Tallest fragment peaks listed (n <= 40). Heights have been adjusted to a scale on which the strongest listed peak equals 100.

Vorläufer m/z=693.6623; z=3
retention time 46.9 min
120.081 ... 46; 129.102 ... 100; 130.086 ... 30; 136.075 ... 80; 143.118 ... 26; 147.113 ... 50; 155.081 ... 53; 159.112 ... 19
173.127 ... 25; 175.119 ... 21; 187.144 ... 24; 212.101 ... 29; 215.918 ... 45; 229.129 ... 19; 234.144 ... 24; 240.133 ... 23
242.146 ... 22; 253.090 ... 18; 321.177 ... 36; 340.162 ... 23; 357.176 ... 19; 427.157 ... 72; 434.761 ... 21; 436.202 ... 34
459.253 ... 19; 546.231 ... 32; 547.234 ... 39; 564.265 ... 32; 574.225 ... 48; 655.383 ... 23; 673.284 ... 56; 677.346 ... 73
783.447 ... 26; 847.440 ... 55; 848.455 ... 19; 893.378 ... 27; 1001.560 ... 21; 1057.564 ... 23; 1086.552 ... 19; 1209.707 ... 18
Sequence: SSHDFVYGPGGQGILQDSSK
How sure: 99%
Chemical formula: C90H135N25O32
Calculated monoisotopic mass: 2077.9705 Da
Mass error: -2.6 ppm
Protein match: Probable arabinan endo-1,5-alpha-L-arabinosidase C (abnC, Q4W930)
Position in protein: 266-285
Neutral mass: 2077.965 Da
Residues the ladder does not order: S1-D4, Y7-G8, P9-Q12, G13-I14
Ion assignments: immonium F = 120.08, y1-H2O = 129.10, y1-NH3 = 130.09, immonium Y = 136.08, y1 = 147.11, GP internal = 155.08, GPG internal = 212.10, y2 = 234.14, y3 = 321.18, PGGQ internal = 340.16, LQD internal = 357.18, b4 = 427.16, y4 = 436.20, a5 = 546.23, y5-NH3 = 547.23, y5 = 564.27, b5 = 574.23, b6 = 673.28, y6 = 677.35, y8 = 847.44, b8 = 893.38

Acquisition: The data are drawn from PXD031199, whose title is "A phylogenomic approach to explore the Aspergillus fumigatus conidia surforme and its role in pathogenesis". Experimental condition: material: conidial surface peptides (trypsin shaving); medium: potato dextrose agar. The digestion used trypsin. Spectrometer: Q Exactive HF.